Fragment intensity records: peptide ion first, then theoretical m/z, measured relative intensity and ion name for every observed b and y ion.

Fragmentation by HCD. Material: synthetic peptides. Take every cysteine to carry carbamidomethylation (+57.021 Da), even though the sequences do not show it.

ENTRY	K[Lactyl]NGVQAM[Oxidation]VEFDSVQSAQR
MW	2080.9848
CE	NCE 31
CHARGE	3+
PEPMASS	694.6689
#M/Z, Intensity, label
175.119, 51, y1
300.161, 19, b5++
303.178, 7, y2
315.166, 27, b2
335.680, 17, b6++
374.215, 29, y3
409.197, 57, b7++
461.247, 40, y4
471.256, 16, b4
523.253, 5, b9++
589.305, 96, y5
599.315, 27, b5
670.352, 60, b6
688.374, 29, y6
742.346, 2, y13++
775.406, 53, y7
806.375, 3, y14++
811.380, 14, b14++
817.387, 35, b7
890.433, 100, y8
916.456, 19, b8
941.442, 2, y17++
954.444, 2, b17++
1037.501, 70, y9
1045.498, 11, b9
1166.544, 41, y10
1265.612, 8, y11
1412.647, 3, y12

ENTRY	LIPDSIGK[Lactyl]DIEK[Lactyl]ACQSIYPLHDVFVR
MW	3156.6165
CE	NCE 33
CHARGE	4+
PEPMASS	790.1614
#M/Z, Intensity, label
175.119, 15, y1
227.175, 11, b2
258.142, 6, y6+++
274.187, 2, y2
386.709, 10, y6++
421.256, 8, y3
443.251, 5, y7++
491.777, 32, y8++
520.324, 15, y4
526.287, 5, b5
573.309, 25, y9++
629.851, 3, y10++
635.351, 16, y5
673.367, 15, y11++
737.396, 10, y12++
758.384, 2, b19+++
772.410, 20, y6
885.494, 7, y7
896.509, 3, b8
982.547, 100, y8
1011.536, 9, b9
1074.051, 12, y17++
1124.620, 2, b10
1145.610, 48, y9
1253.662, 4, b11
1258.694, 10, y10
1345.726, 16, y11
1473.785, 4, y12

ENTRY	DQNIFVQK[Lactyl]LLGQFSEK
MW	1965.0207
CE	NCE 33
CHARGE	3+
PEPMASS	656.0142
#M/Z, Intensity, label
147.113, 11, y1
244.093, 46, b2
276.155, 5, y2
358.136, 39, b3
363.187, 22, y3
404.714, 2, y7++
471.220, 30, b4
510.256, 21, y4
523.269, 5, b8++
618.288, 15, b5
625.343, 1, y10++
638.314, 7, y5
695.336, 100, y6
717.357, 14, b6
808.420, 86, y7
845.415, 8, b7
921.504, 41, y8
1045.531, 12, b8
1121.620, 18, y9
1158.615, 2, b9
1249.679, 5, y10
1348.747, 2, y11
1495.816, 1, y12

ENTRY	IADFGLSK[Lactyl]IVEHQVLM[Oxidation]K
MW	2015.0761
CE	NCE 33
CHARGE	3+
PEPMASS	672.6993
#M/Z, Intensity, label
147.113, 60, y1
185.128, 100, b2
294.148, 63, y2
300.155, 100, b3
407.232, 56, y3
506.301, 10, y4
656.868, 14, y10++
700.384, 75, y11++
756.926, 15, y12++
771.418, 43, y6
785.437, 78, y13++
858.971, 62, y14++
900.461, 42, y7
916.485, 71, y15++
952.003, 75, y16++
999.529, 72, y8
1112.613, 56, y9
1245.672, 20, b11
1312.729, 24, y10
1399.761, 42, y11
1609.858, 12, b14